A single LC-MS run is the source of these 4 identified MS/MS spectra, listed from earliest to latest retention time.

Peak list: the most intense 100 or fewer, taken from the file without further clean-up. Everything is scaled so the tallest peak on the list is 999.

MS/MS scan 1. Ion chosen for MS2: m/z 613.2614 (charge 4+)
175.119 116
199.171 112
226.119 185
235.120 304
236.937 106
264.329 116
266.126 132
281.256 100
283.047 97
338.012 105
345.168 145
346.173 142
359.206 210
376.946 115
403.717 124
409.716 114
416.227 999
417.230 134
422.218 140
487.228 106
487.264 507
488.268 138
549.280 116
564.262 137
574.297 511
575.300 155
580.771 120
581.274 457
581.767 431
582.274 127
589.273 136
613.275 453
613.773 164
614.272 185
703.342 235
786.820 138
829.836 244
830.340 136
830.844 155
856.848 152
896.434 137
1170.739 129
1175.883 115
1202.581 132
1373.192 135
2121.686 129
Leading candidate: HPQPEADSGGNHC[Carbamidomethyl]TTSAESAGPSR
Probability correct: 90%
Identified fragments:
- y1, 175.119
- internal-PQ, 226.119
- b2, 235.120
- b3-H2O, 345.168
- y3, 359.206
- y4, 416.227
- y4 13C, 417.230
- y5, 487.264
- y5 13C, 488.268
- y6, 574.297
- y6 13C, 575.300
- b5, 589.273
- y7, 703.342
- b15-NH3^2, 786.820
- b16-H2O^2, 829.836
- b16-H2O^2 13C, 830.340
- b16-H2O^2 13C2, 830.844

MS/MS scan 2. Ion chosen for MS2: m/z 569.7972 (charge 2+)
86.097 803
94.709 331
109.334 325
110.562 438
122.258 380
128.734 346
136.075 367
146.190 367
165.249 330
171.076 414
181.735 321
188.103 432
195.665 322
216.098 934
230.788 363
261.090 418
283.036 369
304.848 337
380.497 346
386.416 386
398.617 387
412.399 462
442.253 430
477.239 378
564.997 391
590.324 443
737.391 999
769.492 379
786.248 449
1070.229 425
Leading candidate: NTSVFINTSR
Probability correct: 90%
Identified fragments:
- immonium L/I, 86.097
- a2, 188.103
- b2, 216.098
- y4, 477.239
- y5, 590.324
- y6, 737.391

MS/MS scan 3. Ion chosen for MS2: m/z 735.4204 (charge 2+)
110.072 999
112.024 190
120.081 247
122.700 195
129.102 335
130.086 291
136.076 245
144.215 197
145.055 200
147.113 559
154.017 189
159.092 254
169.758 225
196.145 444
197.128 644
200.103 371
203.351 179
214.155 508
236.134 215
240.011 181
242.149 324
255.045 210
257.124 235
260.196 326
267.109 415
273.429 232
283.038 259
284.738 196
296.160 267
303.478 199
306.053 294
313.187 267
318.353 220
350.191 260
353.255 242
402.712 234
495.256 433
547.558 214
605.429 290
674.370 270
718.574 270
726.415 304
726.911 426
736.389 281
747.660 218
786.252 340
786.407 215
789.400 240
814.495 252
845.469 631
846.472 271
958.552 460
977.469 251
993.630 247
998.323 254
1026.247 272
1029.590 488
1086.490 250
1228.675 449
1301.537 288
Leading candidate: QLAQAISEQQLIK
Probability correct: 99%
Identified fragments:
- y1-H2O, 129.102
- y1-NH3, 130.086
- y1, 147.113
- a2, 214.155
- b2, 242.149
- y2, 260.196
- b3-NH3, 296.160
- b3, 313.187
- b5-NH3, 495.256
- p-H2O^2, 726.415
- p-NH3^2, 726.911
- y7, 845.469
- y7 13C, 846.472
- y8, 958.552
- y9, 1029.590
- y11, 1228.675

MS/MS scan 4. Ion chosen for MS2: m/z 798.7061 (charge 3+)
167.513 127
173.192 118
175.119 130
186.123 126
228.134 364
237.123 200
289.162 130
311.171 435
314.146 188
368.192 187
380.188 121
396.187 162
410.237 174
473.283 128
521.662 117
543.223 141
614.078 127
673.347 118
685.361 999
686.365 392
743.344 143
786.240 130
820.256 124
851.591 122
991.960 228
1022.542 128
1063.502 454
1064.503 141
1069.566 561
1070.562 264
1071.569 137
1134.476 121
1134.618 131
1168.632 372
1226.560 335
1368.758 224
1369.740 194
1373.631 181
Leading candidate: AGANVMQTFTFYSSDDKLENR
Probability correct: 90%
Identified fragments:
- y1, 175.119
- y2, 289.162
- b4, 314.146
- b5-NH3, 396.187
- y9, 1063.502
- y9 13C, 1064.503
- y10, 1226.560
- y11, 1373.631

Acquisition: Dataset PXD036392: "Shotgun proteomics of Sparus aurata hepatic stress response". The analysed material came from Sparus aurata. Sample conditions: material: liver; trial: overcrowding; time: 54 days. The peptides result from digestion with trypsin. The spectra were recorded on Q Exactive.